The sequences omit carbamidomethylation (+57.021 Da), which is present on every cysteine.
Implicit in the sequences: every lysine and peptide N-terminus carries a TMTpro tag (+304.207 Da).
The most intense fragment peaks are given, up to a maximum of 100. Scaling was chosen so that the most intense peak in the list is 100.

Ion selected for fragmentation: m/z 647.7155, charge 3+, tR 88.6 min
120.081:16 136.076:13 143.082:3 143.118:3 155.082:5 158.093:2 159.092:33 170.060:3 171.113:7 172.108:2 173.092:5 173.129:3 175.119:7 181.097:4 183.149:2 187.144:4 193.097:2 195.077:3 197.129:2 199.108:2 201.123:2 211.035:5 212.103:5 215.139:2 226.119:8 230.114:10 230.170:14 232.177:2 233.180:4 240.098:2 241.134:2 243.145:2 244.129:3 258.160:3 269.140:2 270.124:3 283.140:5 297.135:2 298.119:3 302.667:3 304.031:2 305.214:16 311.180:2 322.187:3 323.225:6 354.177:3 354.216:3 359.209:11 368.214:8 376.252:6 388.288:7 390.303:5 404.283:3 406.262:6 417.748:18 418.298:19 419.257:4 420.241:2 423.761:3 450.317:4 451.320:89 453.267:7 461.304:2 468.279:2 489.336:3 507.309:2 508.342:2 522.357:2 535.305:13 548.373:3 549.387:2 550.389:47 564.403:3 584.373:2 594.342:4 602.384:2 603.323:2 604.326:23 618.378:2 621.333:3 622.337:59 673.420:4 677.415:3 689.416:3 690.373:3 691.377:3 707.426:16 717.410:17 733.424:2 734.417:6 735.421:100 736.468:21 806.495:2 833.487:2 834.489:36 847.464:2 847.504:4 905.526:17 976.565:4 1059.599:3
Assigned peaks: {"int AA": 143.082, "int VA-CO": 143.118, "int AT-H2O": 155.082, "W immonium": 159.092, "int VA": 171.113, "int AT": 173.092, "int SI-CO": 173.129, "int SI": 201.123, "int TQ-H2O": 212.103, "int AAT-H2O": 226.119, "int TQ": 230.114, "int AAT": 244.129, "cleaved tag": 305.214, "b1": 406.262, "y1": 451.320, "a2": 507.309, "b2": 535.305, "y2": 550.389, "a3": 594.342, "b3-H2O": 604.326, "b3": 622.337, "a4": 707.426, "b4-H2O": 717.410, "b4": 735.421, "y3": 736.468, "a5": 806.495, "b5": 834.489, "y4-NH3": 847.504, "b6": 905.526, "b7": 976.565, "b8-H2O": 1059.599}
Best hit: TESIVAATQWVK [firm, 99%]
PTMs: only the fixed ones | Molecular formula: C76[13C]14H147N17[15N]4O25 | Calculated monoisotopic mass: 1940.1228 Da | Precursor error: +1.0 ppm | Intensity explained: 66% | Bond coverage: 10 of 11 | Measured neutral mass: 1940.125 Da

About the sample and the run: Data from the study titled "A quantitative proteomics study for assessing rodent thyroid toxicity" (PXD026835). The sample under study is from Rattus norvegicus. Male Wistar rats were fed the direct thyroid toxicant propylthiouracil or the indirect toxicant phenytoin at two doses for 2 or 4 weeks, or 4 weeks plus 2 weeks recovery, with vehicle-diet controls, to study thyroid toxicity by multi-omics. Liver and thyroid proteomes were measured in TMTpro 16-plex mixes, each combining treatment groups, controls and a pooled reference. The runs here are the two fractions of one liver TMT mix. Sample conditions: strain: Wistar (RjHan:WI), male; material: liver; fraction: 2. Digestion: trypsin. Instrument and fragmentation method: Q Exactive HF, HCD.